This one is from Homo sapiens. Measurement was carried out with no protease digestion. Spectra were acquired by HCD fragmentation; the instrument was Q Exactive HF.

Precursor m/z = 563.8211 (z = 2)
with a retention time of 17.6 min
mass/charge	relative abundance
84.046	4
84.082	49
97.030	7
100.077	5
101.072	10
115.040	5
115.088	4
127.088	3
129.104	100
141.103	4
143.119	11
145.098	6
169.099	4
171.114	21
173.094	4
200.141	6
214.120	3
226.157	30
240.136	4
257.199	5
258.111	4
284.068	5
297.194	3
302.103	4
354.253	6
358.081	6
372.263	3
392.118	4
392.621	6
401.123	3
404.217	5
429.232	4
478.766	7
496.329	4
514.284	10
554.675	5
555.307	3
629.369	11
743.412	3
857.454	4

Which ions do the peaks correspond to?
  404.217 y3
  629.369 y5
  743.412 y6
  857.454 y7
  429.232 y7^2+
  478.766 y8^2+
  514.284 y9^2+
  171.114 b2
  258.111 y2-H2O
  143.119 a2
  555.307 p-NH3^2+
  354.253 int PKK
  84.046 Imm-E-H2O
  84.082 Imm-K-NH3
  101.072 Imm-Q

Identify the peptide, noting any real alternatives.
VAVNNPKKQE (0.99)

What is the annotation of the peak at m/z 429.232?
The identity of the m/z 429.232 peak is y7^2+: the last 7 residues (NNPKKQE), charge 2+.

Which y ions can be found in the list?
y3, y5, y6, y7, y8 and y9.